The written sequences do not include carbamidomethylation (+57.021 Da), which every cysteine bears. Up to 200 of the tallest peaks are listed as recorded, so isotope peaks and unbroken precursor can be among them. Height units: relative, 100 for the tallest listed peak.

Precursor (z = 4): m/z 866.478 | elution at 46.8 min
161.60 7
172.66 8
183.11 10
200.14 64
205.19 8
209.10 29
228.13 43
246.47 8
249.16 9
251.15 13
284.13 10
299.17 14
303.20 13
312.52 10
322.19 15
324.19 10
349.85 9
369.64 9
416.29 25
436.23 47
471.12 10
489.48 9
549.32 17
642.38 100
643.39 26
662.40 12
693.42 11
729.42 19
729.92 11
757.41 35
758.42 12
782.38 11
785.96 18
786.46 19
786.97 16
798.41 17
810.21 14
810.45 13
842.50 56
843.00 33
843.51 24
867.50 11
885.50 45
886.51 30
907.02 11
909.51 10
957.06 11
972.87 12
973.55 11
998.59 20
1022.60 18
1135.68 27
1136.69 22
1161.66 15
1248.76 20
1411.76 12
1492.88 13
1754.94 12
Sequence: NIAHIIQTVRPDVILLNEFDYIKDPELGVK
Posterior probability: 0.99
Molecular formula: C159H256N40O46
Explained intensity: 67%
Bond coverage: 15 of 29
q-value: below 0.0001
Protein's organism: Flavobacterium johnsoniae
Observed mass: 3461.883 Da
Assignments: 200.14 a2 | 209.10 internal AH | 228.13 b2 | 251.15 internal HI | 299.17 b3 | 303.20 y3 | 322.19 internal IAH | 416.29 y4 | 436.23 b4 | 549.32 b5 | 642.38 y6 | 643.39 y6 isotope | 662.40 b6 | 729.42 b13 2+ | 729.92 b13 2+ isotope | 757.41 y7 | 758.42 y7 isotope | 785.96 b14 2+ | 786.46 b14 2+ isotope | 786.97 b14 2+ 2nd isotope | 842.50 b15 2+ | 843.00 b15 2+ isotope | 843.51 b15 2+ 2nd isotope | 885.50 y8 | 886.51 y8 isotope | 998.59 y9 | 1161.66 y10

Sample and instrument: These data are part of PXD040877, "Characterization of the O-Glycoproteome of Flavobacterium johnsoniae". The sample derives from Flavobacterium johnsoniae UW101. Sample details: strain: UW101; extract: SDS-PAGE gel bands, trypsin digest. The protease here was trypsin. The experiment used Orbitrap Fusion Lumos as its mass spectrometer.